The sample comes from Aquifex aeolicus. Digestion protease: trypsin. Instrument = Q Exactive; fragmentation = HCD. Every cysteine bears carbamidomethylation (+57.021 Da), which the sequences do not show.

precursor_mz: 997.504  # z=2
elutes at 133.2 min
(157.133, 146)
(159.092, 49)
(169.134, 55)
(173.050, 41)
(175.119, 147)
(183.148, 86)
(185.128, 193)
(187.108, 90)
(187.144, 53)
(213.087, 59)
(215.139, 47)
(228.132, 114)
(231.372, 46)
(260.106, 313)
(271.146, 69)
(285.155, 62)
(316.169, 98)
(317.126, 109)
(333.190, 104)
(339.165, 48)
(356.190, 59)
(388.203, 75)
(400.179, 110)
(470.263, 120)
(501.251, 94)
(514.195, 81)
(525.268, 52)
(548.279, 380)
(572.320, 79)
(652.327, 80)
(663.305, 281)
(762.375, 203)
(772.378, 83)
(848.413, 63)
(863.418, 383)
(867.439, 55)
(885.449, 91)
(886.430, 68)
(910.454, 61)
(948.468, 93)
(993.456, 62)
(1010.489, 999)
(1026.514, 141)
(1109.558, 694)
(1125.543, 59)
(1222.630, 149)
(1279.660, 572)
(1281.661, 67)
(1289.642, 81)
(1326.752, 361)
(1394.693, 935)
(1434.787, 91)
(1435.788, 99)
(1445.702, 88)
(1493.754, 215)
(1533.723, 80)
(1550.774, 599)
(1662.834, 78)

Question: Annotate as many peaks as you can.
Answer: y1 +R at 175.119, y3 +TG at 333.190, y5 +SQ at 548.279, y6 +D at 663.305, y7 +V at 762.375, y8 +T at 863.418, y9 +F at 1010.489, y10 +V at 1109.558, y11 +L at 1222.630, y12 +G at 1279.660, y13 +D at 1394.693, y14 +V at 1493.754, y15 +G at 1550.774, b2 +AI at 185.128, b3 +M at 316.169, b5 +QG at 501.251, b8 +VDG at 772.378, b9 +L at 885.449, y9-17 at 993.456, b9-18 at 867.439, a2 at 157.133, internal MQ at 260.106, internal QGV at 285.155, internal MQG at 317.126

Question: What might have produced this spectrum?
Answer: AIMQGVDGLVFTVDSQTGR - 0.99

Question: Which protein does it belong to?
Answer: Gliding motility protein MglA (mglA2, O67684), residues 82 to 100.

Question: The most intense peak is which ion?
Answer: The peak at m/z 1010.489 is assigned to y9, which represents the last 9 residues (FTVDSQTGR), charge 1+.

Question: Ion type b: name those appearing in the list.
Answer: b2, b3, b5, b8 and b9.